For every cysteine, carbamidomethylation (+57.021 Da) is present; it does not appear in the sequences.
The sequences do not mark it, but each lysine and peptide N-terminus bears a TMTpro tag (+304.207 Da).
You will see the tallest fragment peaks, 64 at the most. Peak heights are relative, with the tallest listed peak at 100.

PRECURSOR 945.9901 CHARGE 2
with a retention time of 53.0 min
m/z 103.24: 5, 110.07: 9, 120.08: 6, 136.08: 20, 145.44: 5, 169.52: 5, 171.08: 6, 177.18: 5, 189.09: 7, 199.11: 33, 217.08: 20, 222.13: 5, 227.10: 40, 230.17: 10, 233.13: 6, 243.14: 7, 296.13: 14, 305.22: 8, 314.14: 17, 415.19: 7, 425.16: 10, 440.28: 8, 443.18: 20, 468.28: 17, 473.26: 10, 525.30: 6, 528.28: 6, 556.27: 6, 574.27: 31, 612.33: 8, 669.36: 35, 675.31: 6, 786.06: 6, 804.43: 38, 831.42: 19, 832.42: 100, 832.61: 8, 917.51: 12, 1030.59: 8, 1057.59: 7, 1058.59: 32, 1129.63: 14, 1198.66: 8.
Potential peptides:
* YGSGYLLASTPESEL: 99%
Modifications: only the fixed ones | Theoretical neutral mass: 1889.9583 Da | Precursor mass error: +3.9 ppm | Intensity explained: 79% | From protein: Sodium-dependent neutral amino acid transporter SLC6A17 (Slc6a17, Q8BJI1) | Residues: 713-727 | Taxon: Mus musculus
Assigned peaks:
136.08: imm. Y
171.08: int ST-H2O
189.09: int ST
199.11: int TP
217.08: int ES
227.10: int PE
243.14: y2-H2O
296.13: int PES-H2O
305.22: tag ion
314.14: int PES
415.19: int STPE
440.28: a1
443.18: int PESE
468.28: b1
525.30: b2
574.27: y5
612.33: b3
669.36: b4
675.31: y6
804.43: a5
832.42: b5
1030.59: a7
1058.59: b7
1129.63: b8
1198.66: b9-H2O

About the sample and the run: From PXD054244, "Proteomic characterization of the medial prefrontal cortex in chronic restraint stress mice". Taxonomy: Mus musculus. The sample: material: medial prefrontal cortex. Proteolysis: trypsin. The spectra were recorded on Orbitrap Fusion Lumos.